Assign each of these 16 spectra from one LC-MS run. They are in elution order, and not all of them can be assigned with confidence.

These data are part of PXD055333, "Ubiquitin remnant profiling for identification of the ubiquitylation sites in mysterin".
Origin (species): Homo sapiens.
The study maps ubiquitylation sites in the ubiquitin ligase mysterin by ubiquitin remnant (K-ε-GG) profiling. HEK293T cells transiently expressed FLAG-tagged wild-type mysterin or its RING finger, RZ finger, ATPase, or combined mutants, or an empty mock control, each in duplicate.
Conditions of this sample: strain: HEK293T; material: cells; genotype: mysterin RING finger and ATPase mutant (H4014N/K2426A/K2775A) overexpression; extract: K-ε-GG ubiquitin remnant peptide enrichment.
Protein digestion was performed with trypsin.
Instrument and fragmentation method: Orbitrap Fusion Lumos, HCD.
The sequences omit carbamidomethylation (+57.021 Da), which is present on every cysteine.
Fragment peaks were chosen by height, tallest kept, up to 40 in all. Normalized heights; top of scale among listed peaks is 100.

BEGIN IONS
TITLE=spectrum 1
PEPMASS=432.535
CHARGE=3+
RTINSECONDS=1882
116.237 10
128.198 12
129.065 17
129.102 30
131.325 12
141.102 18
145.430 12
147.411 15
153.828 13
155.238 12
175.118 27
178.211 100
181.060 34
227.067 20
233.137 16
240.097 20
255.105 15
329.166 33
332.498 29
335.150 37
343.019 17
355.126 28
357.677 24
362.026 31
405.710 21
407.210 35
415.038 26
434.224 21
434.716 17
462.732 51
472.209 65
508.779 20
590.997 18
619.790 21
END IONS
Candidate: (pyro)-QDQQVK(gg)HCR
Assignment confidence: 99%
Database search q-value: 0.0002
Fragment ions:
175.118 → y1+
335.150 → y2+
472.209 → y3+
357.677 → y4++
407.210 → y5++
227.067 → b2+
355.126 → b3+
462.732 → y6-NH3++

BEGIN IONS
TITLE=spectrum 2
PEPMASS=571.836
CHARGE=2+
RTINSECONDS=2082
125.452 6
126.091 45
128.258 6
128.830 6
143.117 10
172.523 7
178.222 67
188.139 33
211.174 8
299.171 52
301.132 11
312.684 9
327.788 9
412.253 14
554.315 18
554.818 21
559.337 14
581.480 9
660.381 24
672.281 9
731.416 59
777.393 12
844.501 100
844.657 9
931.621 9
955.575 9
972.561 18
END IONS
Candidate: ALNLQK(gg)VSR
Assignment confidence: 85%
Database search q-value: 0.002
Fragment ions:
731.416 → y5+
844.501 → y6+
299.171 → b3+
412.253 → b4+

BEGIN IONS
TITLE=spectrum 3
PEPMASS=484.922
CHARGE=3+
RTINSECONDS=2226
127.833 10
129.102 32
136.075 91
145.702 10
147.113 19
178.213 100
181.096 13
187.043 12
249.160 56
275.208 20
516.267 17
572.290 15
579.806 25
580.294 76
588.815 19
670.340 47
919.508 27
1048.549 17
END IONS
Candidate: LYQECEK(gg)LKK
Assignment confidence: 95%
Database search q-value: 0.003
Fragment ions:
147.113 → y1+
275.208 → y2+
919.508 → y6+
1048.549 → y7+
588.815 → y8++
670.340 → y9++
129.102 → y1-H2O+
516.267 → y7-NH3++
579.806 → y8-H2O++
580.294 → y8-NH3++
249.160 → a2+
136.075 → immonium Y

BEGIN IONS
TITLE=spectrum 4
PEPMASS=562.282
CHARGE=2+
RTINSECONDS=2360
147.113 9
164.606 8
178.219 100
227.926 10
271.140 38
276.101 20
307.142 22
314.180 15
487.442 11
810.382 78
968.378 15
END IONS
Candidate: AK(gg)FENLCK
Assignment confidence: 90%
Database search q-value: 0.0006
Fragment ions:
147.113 → y1+
307.142 → y2+
810.382 → y6+
314.180 → b2+

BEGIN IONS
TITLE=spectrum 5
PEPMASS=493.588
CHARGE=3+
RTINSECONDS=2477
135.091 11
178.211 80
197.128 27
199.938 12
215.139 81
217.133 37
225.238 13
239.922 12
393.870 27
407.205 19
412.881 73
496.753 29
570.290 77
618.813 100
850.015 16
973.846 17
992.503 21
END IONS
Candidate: ELPFGDKDTK(gg)SK
Assignment confidence: 45%
Close rivals: ELPFGDK(gg)DTKSK (30%); ELPFGDKDTKSK(gg) (15%)
Fragment ions, assuming the first:
992.503 → y8+
496.753 → y8++
570.290 → y9++
618.813 → y10++
412.881 → y10+++
215.139 → a2+

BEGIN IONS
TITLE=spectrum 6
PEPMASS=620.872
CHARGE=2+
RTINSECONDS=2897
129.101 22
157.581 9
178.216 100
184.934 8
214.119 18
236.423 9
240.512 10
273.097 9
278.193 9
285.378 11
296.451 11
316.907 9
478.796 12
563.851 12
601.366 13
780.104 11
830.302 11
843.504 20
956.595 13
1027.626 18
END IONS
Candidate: VNALK(gg)NLQVK
Assignment confidence: 90%
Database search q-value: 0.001
Fragment ions:
601.366 → y5+
843.504 → y6+
956.595 → y7+
478.796 → y7++
1027.626 → y8+
214.119 → b2+
129.101 → y1-H2O+

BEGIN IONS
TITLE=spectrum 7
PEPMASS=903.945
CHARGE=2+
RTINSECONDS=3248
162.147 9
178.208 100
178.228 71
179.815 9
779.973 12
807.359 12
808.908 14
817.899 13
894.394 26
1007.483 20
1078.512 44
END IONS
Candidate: TAQWK(gg)ALSMNTENAK
Assignment confidence: 90%
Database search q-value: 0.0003
Fragment ions:
807.359 → y7+
894.394 → y8+
1007.483 → y9+
1078.512 → y10+
817.899 → y13++
808.908 → y13-H2O++

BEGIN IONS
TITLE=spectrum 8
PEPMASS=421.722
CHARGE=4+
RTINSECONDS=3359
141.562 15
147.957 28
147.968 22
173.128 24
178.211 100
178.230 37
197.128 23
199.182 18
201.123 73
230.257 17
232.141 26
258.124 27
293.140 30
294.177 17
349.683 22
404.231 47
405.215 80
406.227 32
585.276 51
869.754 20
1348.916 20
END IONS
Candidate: DIK(gg)SDSILLTHDGR
Assignment confidence: 90%
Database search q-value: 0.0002
Fragment ions:
232.141 → y2+
585.276 → y5+
293.140 → y5++
349.683 → y6++
406.227 → y7++
405.215 → y11+++
201.123 → a2+

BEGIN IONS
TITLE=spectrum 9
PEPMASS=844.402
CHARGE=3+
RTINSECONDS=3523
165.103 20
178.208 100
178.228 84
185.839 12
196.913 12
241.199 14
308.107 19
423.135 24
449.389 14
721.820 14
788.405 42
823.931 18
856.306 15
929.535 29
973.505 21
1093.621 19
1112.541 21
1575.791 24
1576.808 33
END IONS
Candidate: FCDYGK(gg)APGAEEYAQQDVLKK
Assignment confidence: 90%
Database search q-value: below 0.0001
Fragment ions:
929.535 → y8+
1575.791 → y14+
788.405 → y14++
823.931 → y15++
973.505 → y17++
1112.541 → y19++
308.107 → b2+
423.135 → b3+
1576.808 → y14+ isotope

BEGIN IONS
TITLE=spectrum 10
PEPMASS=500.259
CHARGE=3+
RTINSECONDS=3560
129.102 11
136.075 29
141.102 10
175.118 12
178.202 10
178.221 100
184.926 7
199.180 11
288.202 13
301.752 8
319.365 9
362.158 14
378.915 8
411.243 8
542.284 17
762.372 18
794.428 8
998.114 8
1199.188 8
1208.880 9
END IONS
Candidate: K(gg)AYFLGYMVHR
Assignment confidence: 99%
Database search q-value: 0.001
Fragment ions:
175.118 → y1+
411.243 → y3+
542.284 → y4+
762.372 → y6+
794.428 → b6+
136.075 → immonium Y

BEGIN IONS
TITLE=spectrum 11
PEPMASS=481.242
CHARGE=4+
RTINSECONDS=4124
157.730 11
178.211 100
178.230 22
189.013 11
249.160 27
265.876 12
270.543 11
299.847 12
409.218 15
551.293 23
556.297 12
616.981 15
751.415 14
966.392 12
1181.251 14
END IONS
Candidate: YIDDKDVFQK(gg)FYAR
Assignment confidence: 40%
Close rivals: YIDDK(gg)DVFQKFYAR (20%)
Fragment ions, assuming the first:
409.218 → y3+
556.297 → y4+
249.160 → a2+

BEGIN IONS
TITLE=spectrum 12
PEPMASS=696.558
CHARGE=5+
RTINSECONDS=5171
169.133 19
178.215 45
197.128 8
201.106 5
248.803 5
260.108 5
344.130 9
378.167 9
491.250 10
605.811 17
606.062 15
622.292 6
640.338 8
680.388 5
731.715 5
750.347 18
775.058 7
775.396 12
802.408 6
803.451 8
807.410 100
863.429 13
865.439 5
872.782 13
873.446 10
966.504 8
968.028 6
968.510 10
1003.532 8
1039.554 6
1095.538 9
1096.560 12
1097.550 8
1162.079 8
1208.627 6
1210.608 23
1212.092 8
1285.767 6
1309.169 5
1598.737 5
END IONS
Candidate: VDYIMQLPVPMDAALNKEELLEYEEKK(gg)R
Assignment confidence: 55%
Close rivals: VDYIMQLPVPMDAALNKEELLEYEEK(gg)KR (40%)
Fragment ions, assuming the first:
803.451 → y5+
966.504 → y6+
1095.538 → y7+
1208.627 → y8+
968.028 → y14++
1003.532 → y15++
1096.560 → y17++
1162.079 → y18++
775.058 → y18+++
1210.608 → y19++
807.410 → y19+++
872.782 → y21+++
378.167 → b3+
491.250 → b4+
622.292 → b5+
750.347 → b6+
863.429 → b7+
169.133 → internal PV-CO
197.128 → internal PV
260.108 → internal MQ
344.130 → internal PMD
775.396 → y18+++ isotope

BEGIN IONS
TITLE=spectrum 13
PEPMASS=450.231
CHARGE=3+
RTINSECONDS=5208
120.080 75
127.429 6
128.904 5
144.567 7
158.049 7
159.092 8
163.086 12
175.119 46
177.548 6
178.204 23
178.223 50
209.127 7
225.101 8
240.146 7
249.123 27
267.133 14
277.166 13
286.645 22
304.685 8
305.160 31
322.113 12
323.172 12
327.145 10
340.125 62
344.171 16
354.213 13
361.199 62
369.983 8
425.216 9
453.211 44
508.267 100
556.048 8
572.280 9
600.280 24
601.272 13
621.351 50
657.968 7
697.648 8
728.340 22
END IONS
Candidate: DSHIFQLFWR
Assignment confidence: 99%
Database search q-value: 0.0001
Fragment ions:
175.119 → y1+
361.199 → y2+
508.267 → y3+
621.351 → y4+
340.125 → b3+
453.211 → b4+
600.280 → b5+
728.340 → b6+
344.171 → y2-NH3+
322.113 → b3-H2O+
425.216 → a4+
572.280 → a5+
120.080 → immonium F
159.092 → immonium W

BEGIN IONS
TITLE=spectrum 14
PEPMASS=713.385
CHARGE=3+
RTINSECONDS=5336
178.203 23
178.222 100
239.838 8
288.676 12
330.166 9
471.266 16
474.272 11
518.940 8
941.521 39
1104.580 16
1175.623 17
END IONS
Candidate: IDTLMYLLAYPQK(gg)PMVK
Assignment confidence: 90%
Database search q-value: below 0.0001
Fragment ions:
474.272 → y4+
941.521 → y7+
471.266 → y7++
1104.580 → y8+
1175.623 → y9+
330.166 → b3+

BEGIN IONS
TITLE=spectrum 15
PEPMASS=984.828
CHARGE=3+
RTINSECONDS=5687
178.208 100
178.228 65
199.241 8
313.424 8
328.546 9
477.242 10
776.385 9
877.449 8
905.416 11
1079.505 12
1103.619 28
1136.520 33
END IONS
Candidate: ELALNTAQFAK(gg)SLAMLGSSEDNTALSR
Assignment confidence: 60%
Fragment ions:
776.385 → y7+
905.416 → y8+
1079.505 → y10+
1136.520 → y11+

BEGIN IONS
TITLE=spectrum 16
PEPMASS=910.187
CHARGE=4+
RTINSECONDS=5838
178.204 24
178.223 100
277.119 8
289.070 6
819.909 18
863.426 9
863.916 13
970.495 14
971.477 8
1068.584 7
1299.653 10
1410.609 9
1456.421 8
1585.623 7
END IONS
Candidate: EFAYGGHPYPFSGIFEISPGNASELGETFK(gg)FK
Assignment confidence: 55%
Fragment ions:
970.495 → y7+
1299.653 → y10+
819.909 → y14++
863.426 → y15++
277.119 → b2+
1410.609 → b13+